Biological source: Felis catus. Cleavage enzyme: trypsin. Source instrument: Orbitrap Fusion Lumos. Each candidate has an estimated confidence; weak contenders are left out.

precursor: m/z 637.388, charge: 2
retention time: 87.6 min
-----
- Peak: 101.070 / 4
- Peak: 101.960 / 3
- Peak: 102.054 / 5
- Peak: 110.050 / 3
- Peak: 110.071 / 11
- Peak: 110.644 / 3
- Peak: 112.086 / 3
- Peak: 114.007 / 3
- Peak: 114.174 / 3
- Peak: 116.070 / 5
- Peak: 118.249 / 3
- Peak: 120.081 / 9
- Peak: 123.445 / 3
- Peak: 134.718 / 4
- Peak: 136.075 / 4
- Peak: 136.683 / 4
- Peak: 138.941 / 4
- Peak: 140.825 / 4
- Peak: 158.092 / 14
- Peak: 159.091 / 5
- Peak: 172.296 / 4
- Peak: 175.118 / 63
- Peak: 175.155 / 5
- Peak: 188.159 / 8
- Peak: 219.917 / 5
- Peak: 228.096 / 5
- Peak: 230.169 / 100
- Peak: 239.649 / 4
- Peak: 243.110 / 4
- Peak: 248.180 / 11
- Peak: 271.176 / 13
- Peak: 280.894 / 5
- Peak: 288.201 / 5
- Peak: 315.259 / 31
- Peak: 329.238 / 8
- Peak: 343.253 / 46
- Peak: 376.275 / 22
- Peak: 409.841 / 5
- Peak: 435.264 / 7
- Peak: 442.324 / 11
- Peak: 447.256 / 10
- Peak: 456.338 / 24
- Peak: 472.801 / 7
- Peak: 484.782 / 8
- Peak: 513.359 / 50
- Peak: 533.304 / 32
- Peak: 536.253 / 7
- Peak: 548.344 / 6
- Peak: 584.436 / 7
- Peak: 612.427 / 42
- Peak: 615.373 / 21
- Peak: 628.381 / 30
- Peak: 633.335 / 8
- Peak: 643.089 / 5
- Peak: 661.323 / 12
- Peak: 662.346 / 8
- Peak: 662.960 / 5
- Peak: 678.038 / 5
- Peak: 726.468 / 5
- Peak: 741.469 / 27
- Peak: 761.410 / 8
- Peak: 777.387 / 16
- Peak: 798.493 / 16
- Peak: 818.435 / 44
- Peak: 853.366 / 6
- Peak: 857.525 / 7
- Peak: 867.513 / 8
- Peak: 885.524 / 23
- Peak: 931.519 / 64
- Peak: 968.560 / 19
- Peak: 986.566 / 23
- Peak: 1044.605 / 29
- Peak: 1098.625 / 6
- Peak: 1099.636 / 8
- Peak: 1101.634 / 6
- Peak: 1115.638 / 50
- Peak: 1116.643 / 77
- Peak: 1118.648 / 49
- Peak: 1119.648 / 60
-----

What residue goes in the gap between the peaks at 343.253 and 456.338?
The gap amounts to 113.085; the matching residue is leucine or isoleucine (L/I) at residue mass 113.084.

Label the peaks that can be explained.
  175.118 y1 +R
  288.201 y2 +L
  533.304 y5 +GST
  662.346 y6 +E
  761.410 y7 +V
  818.435 y8 +G
  931.519 y9 +L
  343.253 b1 +(tmt)-L
  456.338 b2 +L
  513.359 b3 +G
  612.427 b4 +V
  741.469 b5 +E
  798.493 b6 +G
  885.524 b7 +S
  986.566 b8 +T
  158.092 y1-NH3
  271.176 y2-NH3
  867.513 b7-H2O
  968.560 b8-H2O
  315.259 a1
  584.436 a4
  857.525 a7
  628.381 precursor-H2O++
  102.054 immonium E
  112.086 immonium R-NH3
  230.169 cleaved tag

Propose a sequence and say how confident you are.
(tmt)-LLGVEGSTLR
Confidence: firm, 99%
Lower-ranked matches: none

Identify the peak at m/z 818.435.
The signal at m/z 818.435 is annotated y8: the last 8 residues (GVEGSTLR), charge 1+.

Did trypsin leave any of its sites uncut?
No.